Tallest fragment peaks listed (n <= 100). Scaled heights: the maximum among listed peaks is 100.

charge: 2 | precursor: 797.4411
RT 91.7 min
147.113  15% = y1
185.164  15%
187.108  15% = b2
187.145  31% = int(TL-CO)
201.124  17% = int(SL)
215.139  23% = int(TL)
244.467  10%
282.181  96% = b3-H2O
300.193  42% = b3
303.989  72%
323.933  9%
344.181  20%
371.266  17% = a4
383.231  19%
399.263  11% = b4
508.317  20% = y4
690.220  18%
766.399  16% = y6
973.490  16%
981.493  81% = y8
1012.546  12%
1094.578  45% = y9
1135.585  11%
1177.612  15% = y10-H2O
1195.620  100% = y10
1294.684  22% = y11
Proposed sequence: VSLVTLSQEEFTIK (0.99)
PTMs: none | Calculated monoisotopic mass: 1592.8661 Da | Precursor error: +0.9 ppm | Backbone bonds with an ion: 8 of 13 | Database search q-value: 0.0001 | Observed mass: 1592.868 Da

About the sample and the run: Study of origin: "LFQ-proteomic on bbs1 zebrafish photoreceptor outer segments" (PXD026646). The sample analysed here came from Danio rerio. The sample: material: photoreceptor outer segments (retina); genotype: bbs1 knockout; time: adult, 5 months; extract: sucrose gradient enriched outer segments. Proteolytic enzyme: trypsin. Fragmentation: HCD; instrument: Q Exactive HF.